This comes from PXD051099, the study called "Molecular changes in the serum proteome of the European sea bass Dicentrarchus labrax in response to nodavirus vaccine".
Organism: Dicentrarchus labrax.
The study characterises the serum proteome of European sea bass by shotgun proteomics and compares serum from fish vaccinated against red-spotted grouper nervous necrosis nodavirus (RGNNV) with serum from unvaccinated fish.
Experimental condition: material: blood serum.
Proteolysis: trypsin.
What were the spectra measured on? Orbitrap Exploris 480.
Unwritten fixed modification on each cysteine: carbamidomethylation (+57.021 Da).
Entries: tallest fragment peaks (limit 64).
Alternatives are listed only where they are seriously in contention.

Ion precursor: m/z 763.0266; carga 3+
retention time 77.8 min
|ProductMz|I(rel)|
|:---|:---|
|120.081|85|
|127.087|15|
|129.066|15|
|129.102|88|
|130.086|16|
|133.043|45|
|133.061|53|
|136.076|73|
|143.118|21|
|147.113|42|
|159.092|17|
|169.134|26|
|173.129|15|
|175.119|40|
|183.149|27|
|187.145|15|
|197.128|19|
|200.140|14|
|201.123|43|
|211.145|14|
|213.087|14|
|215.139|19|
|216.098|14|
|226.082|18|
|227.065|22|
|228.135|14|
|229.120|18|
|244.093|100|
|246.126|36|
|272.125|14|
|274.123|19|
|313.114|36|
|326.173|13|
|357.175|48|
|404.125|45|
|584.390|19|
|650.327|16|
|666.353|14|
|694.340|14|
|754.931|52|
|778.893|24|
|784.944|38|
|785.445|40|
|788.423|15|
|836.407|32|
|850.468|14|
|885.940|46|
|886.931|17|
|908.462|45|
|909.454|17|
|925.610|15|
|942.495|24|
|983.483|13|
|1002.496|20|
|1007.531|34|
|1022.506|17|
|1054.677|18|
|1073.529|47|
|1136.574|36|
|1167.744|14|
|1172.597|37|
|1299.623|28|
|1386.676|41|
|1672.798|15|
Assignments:
175.119 y1 +R
666.353 y5
908.462 y7 +NQ
1007.531 y8 +V
1136.574 y9 +E
650.327 y10^2 +Y
1386.676 y11 +S
778.893 y13^2 +GL
836.407 y14^2 +D
885.940 y15^2 +V
1022.506 y17^2 +CI
244.093 b2 +DQ
404.125 b3 +C
226.082 b2-H2O
227.065 b2-NH3
216.098 a2
173.129 internal LS-CO
201.123 internal LS
229.120 internal EV
272.125 internal VDG
274.123 internal CI
120.081 Imm-F
133.043 Imm-C(cam)
136.076 Imm-Y
Hits:
- DQCIVDGLSYEVNQEFSKR (99%)
PTMs: only the fixed ones; Formula: C97H151N27O35S; Theoretical neutral mass: 2286.0587 Da; Precursor mass error: -0.3 ppm; Matched intensity: 46%; Residues whose order the peaks leave open: D1-Q2, G7-L8, N13-Q14, E15-K18